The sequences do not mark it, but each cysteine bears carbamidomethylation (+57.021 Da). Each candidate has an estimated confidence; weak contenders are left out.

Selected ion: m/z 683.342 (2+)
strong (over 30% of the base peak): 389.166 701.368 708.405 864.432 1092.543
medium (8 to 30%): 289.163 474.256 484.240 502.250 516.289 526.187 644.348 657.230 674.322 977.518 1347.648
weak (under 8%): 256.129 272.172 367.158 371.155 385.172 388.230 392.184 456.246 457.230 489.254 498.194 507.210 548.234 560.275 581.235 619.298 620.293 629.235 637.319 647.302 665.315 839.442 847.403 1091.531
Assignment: SSVDLYGQQVGGR
Chance of being right: 0.99
Mods: none; Theoretical neutral mass: 1364.6684 Da; Explained intensity: 70%; Bond coverage: 8 of 12; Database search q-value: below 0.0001; Protein: 5-dehydro-2-deoxygluconokinase IolC (iolC, A0A0H3C6B4)
Labelled peaks: 256.129: b3-H2O, 289.163: y3, 371.155: b4-H2O, 388.230: y4, 389.166: b4, 392.184: int. DLY, 474.256: a5, 484.240: b5-H2O, 502.250: b5, 516.289: y5, 637.319: a6, 644.348: y6, 647.302: b6-H2O, 665.315: b6, 701.368: y7, 847.403: y8-NH3, 864.432: y8, 977.518: y9, 1092.543: y10
Probably mixed in: SADDHMPLPEPR (2+), giving 272.172: y2, 526.187: b5, 657.230: b6, 708.405: y6, 839.442: y7, 1091.531: y9

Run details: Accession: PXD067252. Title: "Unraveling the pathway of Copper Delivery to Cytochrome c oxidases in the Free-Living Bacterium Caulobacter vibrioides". Organism of origin: Caulobacter vibrioides NA1000. Conditions of this sample: strain: NA1000; material: whole cells. The digestion used trypsin. Which instrument? timsTOF Pro.